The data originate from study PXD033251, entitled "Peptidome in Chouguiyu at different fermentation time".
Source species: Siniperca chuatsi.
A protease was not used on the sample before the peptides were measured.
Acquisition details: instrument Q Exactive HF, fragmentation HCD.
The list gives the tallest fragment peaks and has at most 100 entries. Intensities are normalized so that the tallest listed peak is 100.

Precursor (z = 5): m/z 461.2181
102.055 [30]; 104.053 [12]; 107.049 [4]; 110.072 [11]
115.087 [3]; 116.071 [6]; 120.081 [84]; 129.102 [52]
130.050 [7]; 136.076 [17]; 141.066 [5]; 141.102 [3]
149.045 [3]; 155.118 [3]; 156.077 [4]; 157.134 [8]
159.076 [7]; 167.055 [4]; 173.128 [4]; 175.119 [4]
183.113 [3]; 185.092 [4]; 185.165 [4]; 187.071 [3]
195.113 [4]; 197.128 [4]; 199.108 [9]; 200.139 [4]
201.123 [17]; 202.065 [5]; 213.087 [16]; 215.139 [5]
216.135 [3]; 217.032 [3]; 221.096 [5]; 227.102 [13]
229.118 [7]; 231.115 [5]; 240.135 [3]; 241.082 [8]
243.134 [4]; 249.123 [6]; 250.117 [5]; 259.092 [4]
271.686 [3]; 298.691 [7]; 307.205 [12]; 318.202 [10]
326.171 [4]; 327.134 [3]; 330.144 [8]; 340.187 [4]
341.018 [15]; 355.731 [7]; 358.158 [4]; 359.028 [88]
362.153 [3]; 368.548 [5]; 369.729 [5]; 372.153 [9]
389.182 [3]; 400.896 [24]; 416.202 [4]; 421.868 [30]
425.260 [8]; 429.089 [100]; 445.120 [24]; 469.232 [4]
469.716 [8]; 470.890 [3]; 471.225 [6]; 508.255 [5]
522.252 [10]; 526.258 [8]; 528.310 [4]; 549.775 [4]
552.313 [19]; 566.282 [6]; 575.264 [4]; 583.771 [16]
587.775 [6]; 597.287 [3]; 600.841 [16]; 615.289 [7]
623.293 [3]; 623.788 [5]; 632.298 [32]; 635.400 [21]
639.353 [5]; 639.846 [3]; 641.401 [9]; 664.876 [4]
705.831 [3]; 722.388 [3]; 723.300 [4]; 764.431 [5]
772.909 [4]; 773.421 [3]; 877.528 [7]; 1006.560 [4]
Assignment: NYKVEEEFPDLSKHNNHMA, 90%
PTMs: none
Elemental formula: C100H148N28O33S
Calculated monoisotopic mass: 2301.0484 Da
Error: +2.5 ppm
Bond coverage: 8 of 18
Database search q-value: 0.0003
From protein: creatine kinase (C7ASM1)
Protein positions: 13-31
Stretches of unproven order: N1-E7, S12-K13, H14-N16, M18-A19
Annotation: 120.081 [F immonium], 632.298 [y11++], 102.055 [E immonium], 421.868 [y11+++], 136.076 [Y immonium], 583.771 [y10++], 104.053 [M immonium], 110.072 [H immonium], 526.258 [y9++], 469.716 [y8++], 250.117 [a2], 221.096 [y2], 623.788 [y11-NH3++], 358.158 [y3], 723.300 [y6], 575.264 [y10-NH3++], 326.171 [PDL internal], 705.831 [y12++], 470.890 [y12+++], 362.153 [y6++], 389.182 [b3-NH3], 623.293 [y11-H2O++]